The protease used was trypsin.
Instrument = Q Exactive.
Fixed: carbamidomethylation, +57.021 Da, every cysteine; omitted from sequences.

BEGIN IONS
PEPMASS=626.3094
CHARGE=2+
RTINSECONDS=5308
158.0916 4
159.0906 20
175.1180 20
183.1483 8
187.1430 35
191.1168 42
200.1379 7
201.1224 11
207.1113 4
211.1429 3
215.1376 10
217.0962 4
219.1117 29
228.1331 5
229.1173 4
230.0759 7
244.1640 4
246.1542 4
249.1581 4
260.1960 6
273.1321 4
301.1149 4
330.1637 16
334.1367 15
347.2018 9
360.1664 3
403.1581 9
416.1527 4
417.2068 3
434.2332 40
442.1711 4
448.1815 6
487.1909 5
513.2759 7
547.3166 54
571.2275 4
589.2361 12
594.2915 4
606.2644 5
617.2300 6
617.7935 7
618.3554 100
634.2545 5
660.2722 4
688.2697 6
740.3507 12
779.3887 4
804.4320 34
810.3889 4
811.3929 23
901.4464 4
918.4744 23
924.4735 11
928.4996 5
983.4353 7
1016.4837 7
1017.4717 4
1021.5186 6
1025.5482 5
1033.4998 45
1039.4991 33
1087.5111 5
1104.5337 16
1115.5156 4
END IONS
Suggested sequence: FADNWALSTAR
Estimated confidence: very strong, 99%
PTMs: none; Intensity explained: 65%; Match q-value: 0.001; Observed mass: 1250.604 Da; Stretches of unproven order: none
Annotated peaks: {"158.0916": "y1-NH3", "159.0906": "Imm-W", "175.1180": "y1", "191.1168": "a2", "201.1224": "LS internal", "219.1117": "b2", "230.0759": "DN internal", "246.1542": "y2", "301.1149": "ADN internal", "334.1367": "b3", "347.2018": "y3", "416.1527": "DNW internal", "417.2068": "y4-NH3", "434.2332": "y4", "448.1815": "b4", "487.1909": "ADNW internal", "547.3166": "y5", "606.2644": "a5", "617.2300": "b5-NH3", "617.7935": "precursor-NH3++", "618.3554": "y6", "634.2545": "b5", "688.2697": "b6-NH3", "804.4320": "y7", "901.4464": "y8-NH3", "918.4744": "y8", "1033.4998": "y9", "1087.5111": "y10-NH3", "1104.5337": "y10"}